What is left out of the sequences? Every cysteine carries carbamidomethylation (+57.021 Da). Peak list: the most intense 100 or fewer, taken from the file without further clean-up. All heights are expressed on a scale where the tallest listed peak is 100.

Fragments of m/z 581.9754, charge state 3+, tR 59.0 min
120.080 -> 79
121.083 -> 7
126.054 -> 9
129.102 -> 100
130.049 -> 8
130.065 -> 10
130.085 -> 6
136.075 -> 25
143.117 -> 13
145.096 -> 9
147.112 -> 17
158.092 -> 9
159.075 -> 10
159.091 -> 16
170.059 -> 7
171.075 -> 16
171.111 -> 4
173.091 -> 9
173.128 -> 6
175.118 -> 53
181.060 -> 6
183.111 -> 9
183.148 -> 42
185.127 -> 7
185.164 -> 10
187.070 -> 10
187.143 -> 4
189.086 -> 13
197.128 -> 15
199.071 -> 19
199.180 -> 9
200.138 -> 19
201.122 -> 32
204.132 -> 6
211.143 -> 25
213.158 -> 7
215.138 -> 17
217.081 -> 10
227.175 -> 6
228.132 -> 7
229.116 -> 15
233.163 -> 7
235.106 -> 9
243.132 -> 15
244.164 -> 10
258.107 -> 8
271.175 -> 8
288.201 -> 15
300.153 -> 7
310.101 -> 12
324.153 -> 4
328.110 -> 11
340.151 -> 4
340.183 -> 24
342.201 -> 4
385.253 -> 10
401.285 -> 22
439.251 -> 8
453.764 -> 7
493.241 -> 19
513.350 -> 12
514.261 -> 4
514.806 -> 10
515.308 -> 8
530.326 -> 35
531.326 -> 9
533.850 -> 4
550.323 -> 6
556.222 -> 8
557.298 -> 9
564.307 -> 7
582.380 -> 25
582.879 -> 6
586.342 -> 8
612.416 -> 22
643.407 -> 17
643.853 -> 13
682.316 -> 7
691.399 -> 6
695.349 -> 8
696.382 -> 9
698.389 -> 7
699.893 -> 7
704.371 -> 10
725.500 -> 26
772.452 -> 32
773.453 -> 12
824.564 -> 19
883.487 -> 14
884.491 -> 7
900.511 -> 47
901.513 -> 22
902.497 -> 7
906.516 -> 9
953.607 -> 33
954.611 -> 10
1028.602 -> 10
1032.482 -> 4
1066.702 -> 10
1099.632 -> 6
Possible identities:
1. ESELDAAKQEIELLR, probability 0.99
Modifications: none | Chemical formula: C74H126N20O28 | Theoretical neutral mass: 1742.9050 Da | Precursor mass error: -0.4 ppm | Backbone bonds with an ion: 11 of 14 | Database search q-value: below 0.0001 | Source protein: BSD domain-containing protein (PHATRDRAFT_46484, B7G1E0) | Protein's organism: Phaeodactylum tricornutum | Order not shown by the fragments: E1-S2, L4-A6
Ion assignments: y_1 175.118; y_2 288.201; y_3 401.285; y_4 530.326; y_5 643.407; y_6 772.452; y_7 900.511; y_8 1028.602; y_8^2 514.806; y_9 1099.632; y_9^2 550.323; y_12^2 699.893; b_2 217.081; y_1-NH3 158.092; y_2-NH3 271.175; y_7-NH3 883.487; b_2-H2O 199.071; b_3-H2O 328.110; b_5-H2O 556.222; a_2 189.086; DAA internal 258.107; LDA internal 300.153; y_8^2 iso1 515.308; y_4 iso1 531.326; y_6 iso1 773.453; y_7-NH3 iso1 884.491; y_7 iso1 901.513

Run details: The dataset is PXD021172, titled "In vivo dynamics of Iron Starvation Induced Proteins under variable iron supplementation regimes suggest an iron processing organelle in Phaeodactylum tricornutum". Taxon: Phaeodactylum tricornutum. The sample: material: cells. Protein digestion was performed with trypsin. The mass spectrometer used for acquisition was Q Exactive Plus.